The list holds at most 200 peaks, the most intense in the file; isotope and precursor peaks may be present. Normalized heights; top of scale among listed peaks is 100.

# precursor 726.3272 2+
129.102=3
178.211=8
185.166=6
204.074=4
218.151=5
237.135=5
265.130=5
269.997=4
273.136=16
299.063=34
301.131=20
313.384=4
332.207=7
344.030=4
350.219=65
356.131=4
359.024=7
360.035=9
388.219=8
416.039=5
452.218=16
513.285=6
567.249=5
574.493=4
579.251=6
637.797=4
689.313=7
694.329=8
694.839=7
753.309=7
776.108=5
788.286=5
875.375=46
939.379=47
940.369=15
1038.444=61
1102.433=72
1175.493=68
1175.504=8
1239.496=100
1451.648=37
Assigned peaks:
m/z 129.10: y1-H2O
m/z 185.17: a2
m/z 218.15: y2
m/z 237.14: internal VH
m/z 273.14: internal HY-CO
m/z 301.13: internal HY
m/z 332.21: b3-H2O
m/z 350.22: b3
m/z 388.22: y4-CH4SO
m/z 452.22: y4
m/z 513.29: b4
m/z 567.25: y5
m/z 689.31: y7-CH4SO
m/z 694.33: p-CH4SO^2+
m/z 753.31: y7
m/z 875.38: y9-CH4SO
m/z 939.38: y9
m/z 1038.44: y10-CH4SO
m/z 1102.43: y10
m/z 1175.49: y11-CH4SO
m/z 1239.50: y11
m/z 1451.65: p
Interpretation: IVHYGEGEDSM(+15.99)AK
ID confidence: 99%
PTMs: oxidation on M11
Mass error: +0.0 ppm
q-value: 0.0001
Protein: Luciferin 4-monooxygenase-like (LOC113493425, A0A7E5VFZ4)
Residues whose order the peaks leave open: I1-V2, G5-E6, G7-E8, S10-M11, A12-K13

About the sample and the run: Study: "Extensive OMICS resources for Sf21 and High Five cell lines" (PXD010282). Species in the dataset: Spodoptera frugiperda and Trichoplusia ni. Sample conditions: strain: High Five; material: cells; extract: tryptic peptides, high pH reversed-phase prefractionated; method: MaxQuant Andromeda peak list, HCD FTMS. For digestion, trypsin was used. Charge deconvolution was applied to those fragments whose charge was readable.